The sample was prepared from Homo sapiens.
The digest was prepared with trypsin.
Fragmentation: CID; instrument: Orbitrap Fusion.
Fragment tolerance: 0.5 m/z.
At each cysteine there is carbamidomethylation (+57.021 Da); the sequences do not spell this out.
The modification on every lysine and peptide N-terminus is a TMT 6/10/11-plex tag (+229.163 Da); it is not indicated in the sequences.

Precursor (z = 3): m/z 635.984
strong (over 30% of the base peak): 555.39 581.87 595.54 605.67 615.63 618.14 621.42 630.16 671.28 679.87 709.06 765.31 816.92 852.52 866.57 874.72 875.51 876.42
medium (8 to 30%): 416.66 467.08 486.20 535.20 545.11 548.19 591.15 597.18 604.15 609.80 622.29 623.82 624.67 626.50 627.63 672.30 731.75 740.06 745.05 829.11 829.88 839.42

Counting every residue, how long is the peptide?
A total of 15 residues.

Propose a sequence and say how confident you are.
FTGHCSCRPGVSGVR [confident]

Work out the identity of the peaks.
416.66 b5++ | 535.20 b3 | 545.11 b13+++ | 618.14 b8++ or y11++ | 630.16 p-H2O+++ | 671.28 y7 | 745.05 b11++ | 765.31 y14++ | 816.92 b13++ | 866.57 b14++

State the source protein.
Laminin subunit beta-2 (LAMB2, P55268), residues 1158 to 1172.